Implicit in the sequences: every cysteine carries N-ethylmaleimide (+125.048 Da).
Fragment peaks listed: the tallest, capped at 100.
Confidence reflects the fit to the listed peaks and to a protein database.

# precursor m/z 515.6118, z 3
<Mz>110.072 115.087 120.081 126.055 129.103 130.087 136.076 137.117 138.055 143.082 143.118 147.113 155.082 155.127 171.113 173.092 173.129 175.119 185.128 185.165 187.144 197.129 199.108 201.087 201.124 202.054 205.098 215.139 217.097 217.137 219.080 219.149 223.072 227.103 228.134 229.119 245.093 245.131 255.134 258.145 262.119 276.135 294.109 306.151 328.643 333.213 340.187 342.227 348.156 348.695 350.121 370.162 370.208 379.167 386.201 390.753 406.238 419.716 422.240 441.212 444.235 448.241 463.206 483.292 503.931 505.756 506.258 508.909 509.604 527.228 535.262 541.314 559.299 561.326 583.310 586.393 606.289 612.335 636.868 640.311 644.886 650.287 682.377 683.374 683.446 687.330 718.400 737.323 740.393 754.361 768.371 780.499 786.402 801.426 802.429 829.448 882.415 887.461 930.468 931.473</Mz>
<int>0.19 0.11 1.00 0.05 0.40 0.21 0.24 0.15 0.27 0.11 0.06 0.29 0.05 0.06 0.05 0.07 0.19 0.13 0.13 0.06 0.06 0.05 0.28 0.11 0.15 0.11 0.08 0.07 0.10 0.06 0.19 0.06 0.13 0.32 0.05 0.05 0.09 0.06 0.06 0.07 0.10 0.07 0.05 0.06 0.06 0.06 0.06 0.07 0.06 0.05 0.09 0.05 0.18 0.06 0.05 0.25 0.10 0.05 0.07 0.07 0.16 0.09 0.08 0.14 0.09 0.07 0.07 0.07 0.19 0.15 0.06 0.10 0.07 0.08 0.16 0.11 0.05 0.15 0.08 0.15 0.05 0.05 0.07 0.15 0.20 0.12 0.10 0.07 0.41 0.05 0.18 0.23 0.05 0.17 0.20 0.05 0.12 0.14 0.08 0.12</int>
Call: AM(+15.99)MLSTNPPPITKK
Est. probability: 0.98
Modifications: oxidation on M2
Elemental formula: C67H117N17O20S2
Intensity explained: 19%
Cleavages seen: 7 of 13
From protein: IGF-II mRNA-binding protein, isoform L (Imp, M9NF14)
Organism: Drosophila melanogaster
Explained peaks: 129.103 (y1-18), 130.087 (y1-17), 147.113 (y1), 155.082 (b2-64), 219.080 (b2), 342.227 (y6^2), 350.121 (b3), 390.753 (y7^2), 463.206 (b4), 509.604 (precursor-18^3), 586.393 (y5), 683.446 (y6), 780.499 (y7)

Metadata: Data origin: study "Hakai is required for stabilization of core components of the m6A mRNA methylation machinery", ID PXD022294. The sample was obtained from Drosophila melanogaster. Recorded for this sample: strain: S2R+; material: cells; silac mix: Hakai knockdown (heavy) vs lacZ control knockdown (light), forward. Enzyme used for proteolysis: trypsin. Spectra from Q Exactive Plus, fragmentation method HCD.